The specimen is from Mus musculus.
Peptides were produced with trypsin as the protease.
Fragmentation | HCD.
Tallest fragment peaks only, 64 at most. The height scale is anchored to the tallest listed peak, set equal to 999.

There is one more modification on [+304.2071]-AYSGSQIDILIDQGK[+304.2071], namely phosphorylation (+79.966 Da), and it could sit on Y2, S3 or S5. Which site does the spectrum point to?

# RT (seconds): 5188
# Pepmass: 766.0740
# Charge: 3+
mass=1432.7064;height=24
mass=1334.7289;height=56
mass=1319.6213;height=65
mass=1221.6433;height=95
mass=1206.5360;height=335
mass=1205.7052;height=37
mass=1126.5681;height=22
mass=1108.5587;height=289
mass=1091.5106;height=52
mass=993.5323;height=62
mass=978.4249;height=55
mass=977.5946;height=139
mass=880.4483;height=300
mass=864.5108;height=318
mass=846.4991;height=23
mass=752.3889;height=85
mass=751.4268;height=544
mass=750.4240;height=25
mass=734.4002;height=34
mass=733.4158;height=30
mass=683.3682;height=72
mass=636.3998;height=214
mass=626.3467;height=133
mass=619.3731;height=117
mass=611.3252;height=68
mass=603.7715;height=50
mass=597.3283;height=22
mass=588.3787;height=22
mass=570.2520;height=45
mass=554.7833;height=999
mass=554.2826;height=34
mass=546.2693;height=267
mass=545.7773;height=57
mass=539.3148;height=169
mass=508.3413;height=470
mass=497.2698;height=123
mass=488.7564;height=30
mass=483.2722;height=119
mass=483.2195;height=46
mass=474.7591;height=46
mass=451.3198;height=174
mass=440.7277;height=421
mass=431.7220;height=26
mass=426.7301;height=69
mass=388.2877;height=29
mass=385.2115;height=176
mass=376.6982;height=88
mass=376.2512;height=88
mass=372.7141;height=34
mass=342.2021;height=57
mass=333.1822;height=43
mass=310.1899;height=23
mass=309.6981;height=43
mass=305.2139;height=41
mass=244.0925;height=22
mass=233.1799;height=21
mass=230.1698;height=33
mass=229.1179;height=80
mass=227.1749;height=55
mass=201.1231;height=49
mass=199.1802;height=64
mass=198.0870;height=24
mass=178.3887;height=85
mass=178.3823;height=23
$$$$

Take b3 at 626.3467 and b4 at 683.3682: this evidence fits S5 and not S3. For b2 at 539.3148, b3 at 626.3467 and b4 at 683.3682, S5 gives a match and placement on Y2 gives none. Result: site S5, [+304.2071]-AYSGS[+79.9663]QIDILIDQGK[+304.2071].

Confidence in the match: secure, 98%
Identified fragments: 199.1802 internal IL-CO, 201.1231 internal ID-CO, 227.1749 internal IL, 229.1179 internal ID, 244.0925 internal DQ, 305.2139 cleaved tag, 310.1899 y3-NH3^2+, 342.2021 internal IDI, 376.2512 b1, 451.3198 y1, 508.3413 y2, 539.3148 b2, 619.3731 y3-NH3, 626.3467 b3, 636.3998 y3, 683.3682 b4, 733.4158 precursor-H3PO4^3+, 734.4002 y4-NH3, 751.4268 y4, 752.3889 b5-H3PO4, 846.4991 y5-H2O, 864.5108 y5, 880.4483 b6-H3PO4, 977.5946 y6, 978.4249 b6, 993.5323 b7-H3PO4, 1091.5106 b7, 1108.5587 b8-H3PO4, 1205.7052 y8, 1206.5360 b8, 1221.6433 b9-H3PO4, 1319.6213 b9, 1334.7289 b10-H3PO4, 1432.7064 b10